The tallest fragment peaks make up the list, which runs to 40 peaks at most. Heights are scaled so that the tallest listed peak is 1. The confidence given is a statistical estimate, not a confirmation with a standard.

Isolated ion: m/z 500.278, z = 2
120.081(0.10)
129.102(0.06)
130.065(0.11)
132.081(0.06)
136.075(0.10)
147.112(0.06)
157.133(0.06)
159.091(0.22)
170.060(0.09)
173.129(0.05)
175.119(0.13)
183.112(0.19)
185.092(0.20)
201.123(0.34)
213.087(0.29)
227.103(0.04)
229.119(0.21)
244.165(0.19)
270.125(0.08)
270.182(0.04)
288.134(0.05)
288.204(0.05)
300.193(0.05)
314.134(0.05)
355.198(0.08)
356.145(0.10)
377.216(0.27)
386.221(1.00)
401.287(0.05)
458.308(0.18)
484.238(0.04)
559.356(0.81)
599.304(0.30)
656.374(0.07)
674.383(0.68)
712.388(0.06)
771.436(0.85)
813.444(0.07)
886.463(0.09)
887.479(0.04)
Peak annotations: y1 = 175.12, y2 = 288.20, y3 = 401.29, y4 = 458.31, y5 = 559.36, y6 = 674.38, y7 = 771.44, y7++ = 386.22, y8 = 886.46, b2 = 229.12, y6-H2O = 656.37, y7-H2O++ = 377.22, a2 = 201.12, int(DP-CO) = 185.09, int(DP) = 213.09, int(PDT) = 314.13, int(PDTGL) = 484.24
Ranked matches: {"LDPDTGLLR": "99%"}
Molecular formula: C43H74N12O15; Calculated mass: 998.5397 Da; Intensity explained: 71%; Bonds covered: 8 of 8; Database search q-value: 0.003; Protein match: Cadherin-related family member 2 (CDHR2, Q9BYE9); Residues: 635-643; Species: Homo sapiens; Precursor neutral mass: 998.541 Da

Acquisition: Material from Homo sapiens was analysed. Metaproteomics of stool from recurrent Clostridioides difficile infection patients treated with lyophilized fecal microbiota transplant (LFMT) or lyophilized sterile fecal filtrate (LSFF), at baseline and 24 weeks after treatment. The investigational products themselves were also compared, split into soluble and insoluble fractions. The runs here appear to be the investigational product fractions. The protease here was trypsin. Spectra from Orbitrap Exploris 480, fragmentation method HCD.